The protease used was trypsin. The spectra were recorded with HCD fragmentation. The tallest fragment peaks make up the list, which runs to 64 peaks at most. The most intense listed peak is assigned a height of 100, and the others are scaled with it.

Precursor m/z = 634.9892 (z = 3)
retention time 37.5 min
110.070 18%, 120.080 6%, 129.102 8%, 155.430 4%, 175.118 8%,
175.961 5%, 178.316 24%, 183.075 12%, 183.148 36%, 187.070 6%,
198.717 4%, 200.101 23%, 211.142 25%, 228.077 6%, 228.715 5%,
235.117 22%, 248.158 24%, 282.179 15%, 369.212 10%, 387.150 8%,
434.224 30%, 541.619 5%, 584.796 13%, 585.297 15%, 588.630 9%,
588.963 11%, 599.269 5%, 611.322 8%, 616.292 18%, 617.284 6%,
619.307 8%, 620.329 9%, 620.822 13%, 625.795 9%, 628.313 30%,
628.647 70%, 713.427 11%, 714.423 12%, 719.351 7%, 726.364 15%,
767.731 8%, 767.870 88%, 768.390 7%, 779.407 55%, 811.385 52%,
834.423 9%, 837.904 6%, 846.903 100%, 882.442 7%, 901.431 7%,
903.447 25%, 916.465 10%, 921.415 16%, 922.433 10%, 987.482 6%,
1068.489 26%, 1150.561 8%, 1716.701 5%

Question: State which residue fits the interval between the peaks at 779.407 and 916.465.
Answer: The peaks are 137.058 apart, matching histidine (H) with residue mass 137.059.

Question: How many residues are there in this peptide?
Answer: A total of 18 residues.

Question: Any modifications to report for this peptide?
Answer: No reportable modification.

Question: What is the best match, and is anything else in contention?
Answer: PLASPAESPHHPAPNQPR - 0.99

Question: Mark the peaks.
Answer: 846.903 y16²⁺, 767.870 y14²⁺, 779.407 y7, 811.385 y15²⁺, 183.148 a2, 903.447 y17²⁺, 211.142 b2, 235.117 internal PH, 110.070 immonium H, 282.179 b3, 369.212 b4, 916.465 y8, 611.322 y5, 175.118 y1, 619.307 y11²⁺, 1150.561 y10, 719.351 y13²⁺, 987.482 b10, 837.904 y16-H2O²⁺

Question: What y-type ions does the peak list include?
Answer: y1, y5, y7, y8, y10, y11, y13, y14, y15, y16 and y17.

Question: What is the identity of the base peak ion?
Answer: It is y16²⁺ at m/z 846.903: the last 16 residues (ASPAESPHHPAPNQPR), charge 2+.